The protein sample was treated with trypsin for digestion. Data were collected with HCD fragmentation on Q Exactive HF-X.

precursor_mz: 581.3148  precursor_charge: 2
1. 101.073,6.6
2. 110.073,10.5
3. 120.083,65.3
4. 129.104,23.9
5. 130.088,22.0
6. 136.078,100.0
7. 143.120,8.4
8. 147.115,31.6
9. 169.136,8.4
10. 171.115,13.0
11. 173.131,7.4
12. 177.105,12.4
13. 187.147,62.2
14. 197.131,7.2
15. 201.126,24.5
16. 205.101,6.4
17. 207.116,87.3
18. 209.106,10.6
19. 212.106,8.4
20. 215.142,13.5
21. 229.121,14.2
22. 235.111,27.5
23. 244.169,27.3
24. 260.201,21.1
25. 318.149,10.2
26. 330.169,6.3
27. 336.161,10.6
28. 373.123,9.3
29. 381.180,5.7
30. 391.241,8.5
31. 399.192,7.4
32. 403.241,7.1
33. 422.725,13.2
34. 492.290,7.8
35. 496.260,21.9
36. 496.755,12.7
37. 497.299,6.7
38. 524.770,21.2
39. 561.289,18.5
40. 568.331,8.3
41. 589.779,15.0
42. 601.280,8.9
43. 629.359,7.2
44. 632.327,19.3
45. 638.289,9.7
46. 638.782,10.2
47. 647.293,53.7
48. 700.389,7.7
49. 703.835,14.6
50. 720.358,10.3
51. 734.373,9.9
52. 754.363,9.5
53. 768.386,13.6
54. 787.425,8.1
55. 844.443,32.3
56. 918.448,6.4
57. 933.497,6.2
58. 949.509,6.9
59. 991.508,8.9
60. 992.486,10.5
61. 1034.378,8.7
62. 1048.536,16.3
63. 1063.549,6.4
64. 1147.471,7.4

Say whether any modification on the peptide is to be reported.
No modifications to list.

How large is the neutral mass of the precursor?
Mass (neutral) 1160.615 Da, computed as (m/z − 1.00728) × 2.

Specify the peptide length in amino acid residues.
It contains 11 residues.

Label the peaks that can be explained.
110.073 Imm-H, 120.083 Imm-F, 129.104 y1-H2O, 130.088 y1-NH3, 143.120 a2, 147.115 y1, 171.115 b2, 244.169 y2, 391.241 y3, 422.725 y8++, 492.290 y4, 496.260 y9++, 524.770 y10++, 700.389 y6, 787.425 y7, 844.443 y8, 991.508 y9, 1048.536 y10

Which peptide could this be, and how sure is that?
LGFGSAHTFPK
ID confidence: secure, 99%

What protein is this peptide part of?
NADH-dependent alcohol dehydrogenase (CNY62_00410, A0A1D2LK50, Brochothrix thermosphacta), residues 163 to 173; it is shared, with other genes numbering 1.

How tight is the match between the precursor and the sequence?
Error in ppm: +14.8 (calculated m/z 581.3062).

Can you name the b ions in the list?
b2.

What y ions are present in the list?
y1, y2, y3, y4, y6, y7, y8, y9 and y10.